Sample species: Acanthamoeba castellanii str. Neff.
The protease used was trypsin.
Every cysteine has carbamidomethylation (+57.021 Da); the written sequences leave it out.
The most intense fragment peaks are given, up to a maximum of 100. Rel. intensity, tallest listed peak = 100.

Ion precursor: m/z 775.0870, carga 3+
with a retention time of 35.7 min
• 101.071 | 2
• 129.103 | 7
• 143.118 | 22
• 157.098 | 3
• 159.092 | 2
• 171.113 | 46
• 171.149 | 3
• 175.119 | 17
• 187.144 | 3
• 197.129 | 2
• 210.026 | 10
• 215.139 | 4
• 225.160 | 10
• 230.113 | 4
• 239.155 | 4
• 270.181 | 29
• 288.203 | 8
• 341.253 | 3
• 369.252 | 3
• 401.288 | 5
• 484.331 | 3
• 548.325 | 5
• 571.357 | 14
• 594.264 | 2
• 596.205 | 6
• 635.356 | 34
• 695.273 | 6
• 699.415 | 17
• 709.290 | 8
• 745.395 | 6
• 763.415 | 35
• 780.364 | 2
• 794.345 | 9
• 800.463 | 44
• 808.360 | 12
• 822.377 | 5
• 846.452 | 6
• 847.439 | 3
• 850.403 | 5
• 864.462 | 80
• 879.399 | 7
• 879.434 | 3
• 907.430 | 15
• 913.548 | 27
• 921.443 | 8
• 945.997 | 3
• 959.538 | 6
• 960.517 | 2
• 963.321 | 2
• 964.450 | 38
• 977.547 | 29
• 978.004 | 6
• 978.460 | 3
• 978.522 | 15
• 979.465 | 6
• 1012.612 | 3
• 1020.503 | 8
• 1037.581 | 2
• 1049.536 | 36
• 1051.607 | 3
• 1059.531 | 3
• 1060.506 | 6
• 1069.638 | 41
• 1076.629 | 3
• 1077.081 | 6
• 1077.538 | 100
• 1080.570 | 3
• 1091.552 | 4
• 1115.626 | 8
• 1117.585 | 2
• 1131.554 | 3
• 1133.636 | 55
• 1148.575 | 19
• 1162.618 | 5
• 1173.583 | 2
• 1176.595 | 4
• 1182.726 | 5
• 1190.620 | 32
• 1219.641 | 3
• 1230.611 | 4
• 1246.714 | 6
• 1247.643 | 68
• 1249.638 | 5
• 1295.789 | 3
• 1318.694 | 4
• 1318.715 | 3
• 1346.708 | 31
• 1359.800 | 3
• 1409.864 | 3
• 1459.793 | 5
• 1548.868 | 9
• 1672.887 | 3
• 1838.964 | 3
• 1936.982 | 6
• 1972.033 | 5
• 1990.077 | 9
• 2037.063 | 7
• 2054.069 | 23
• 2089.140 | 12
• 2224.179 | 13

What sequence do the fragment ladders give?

Charge 3+ and m/z 775.0870 put the neutral mass of the precursor at 2322.239 Da.

y ladder as read from the C-terminus, with water plus a proton (19.018) as the base:
y1 175.119: +156.101 = R
y2 288.203: +113.084 = L/I
y3 401.288: +113.085 = L/I
y4 548.325: +147.037 = M(+15.99)
y5 635.356: +87.031 = S
y6 763.415: +128.059 = Q
y7 864.462: +101.047 = T
y8 977.547: +113.085 = L/I
y? 1133.636: +156.089 = a gap, perhaps R, or G + V
y? 1246.714: +113.078 = L/I
y? 1359.800: +113.086 = L/I
y? 2054.069: +694.269 = a stretch of undetermined residues
y? 2224.179: +170.110 = a gap, perhaps A + V, or G + L/I
Taking the last y ion from MH+ leaves 99.07 = V

b ladder, read from the N-terminal end, beginning with a proton (1.007):
b2 171.113: +170.106 = a gap, perhaps A + V, or G + L/I
b3 270.181: +99.068 = V
b4 369.252: +99.071 = V
b? 850.403: +481.151 = a stretch of undetermined residues
b? 964.450: +114.047 = N
b? 1077.538: +113.088 = L/I
b? 1190.620: +113.082 = L/I
b? 1247.643: +57.023 = G
b? 1346.708: +99.065 = V
b? 1459.793: +113.085 = L/I

Given the precursor mass, the b ion at 171.113 and the y ion at 2224.179 break bonds that are 71.04 apart: A

Result: VAVV{481.151}NLLGVLTQSM[+15.9949]LLR, incomplete where a mass is shown. L stands for leucine or isoleucine, which have the same mass.

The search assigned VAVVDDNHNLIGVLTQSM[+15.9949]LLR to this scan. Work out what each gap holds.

The gap of 481.151 is DDNH, calculated 481.156.
Whole peptide: calculated 2322.237 Da, measured 2322.239.

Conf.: near certain
Peak assignments: 175.119 (y1) | 288.203 (y2) | 401.288 (y3) | 548.325 (y4) | 635.356 (y5) | 763.415 (y6) | 864.462 (y7) | 977.547 (y8) | 1133.636 (y10) | 1246.714 (y11) | 1359.800 (y12) | 978.004 (y17^2+) | 2054.069 (y18) | 1077.081 (y19^2+) | 2224.179 (y20) | 171.113 (b2) | 270.181 (b3) | 369.252 (b4) | 850.403 (b8) | 964.450 (b9) | 1077.538 (b10) | 1190.620 (b11) | 1247.643 (b12) | 1346.708 (b13) | 1459.793 (b14) | 571.357 (y5-CH4SO) | 699.415 (y6-CH4SO) | 800.463 (y7-CH4SO) | 846.452 (y7-H2O) | 847.439 (y7-NH3) | 913.548 (y8-CH4SO) | 959.538 (y8-H2O) | 960.517 (y8-NH3) | 1012.612 (y9-CH4SO) | 1069.638 (y10-CH4SO) | 1115.626 (y10-H2O) | 1182.726 (y11-CH4SO) | 1936.982 (y17-H2O) | 1990.077 (y18-CH4SO) | 2037.063 (y18-NH3) | 2089.140 (y19-CH4SO) | 1059.531 (b10-H2O) | 1060.506 (b10-NH3) | 1173.583 (b11-NH3) | 1230.611 (b12-NH3) | 143.118 (a2) | 341.253 (a4) | 1049.536 (a10) | 1162.618 (a11) | 1219.641 (a12) | 1318.715 (a13) | 129.103 (int. GV-CO) | 157.098 (int. GV) | 187.144 (int. LT-CO) | 197.129 (int. LT-H2O) | 215.139 (int. LT) | 230.113 (int. TQ) | 101.071 (Q immonium)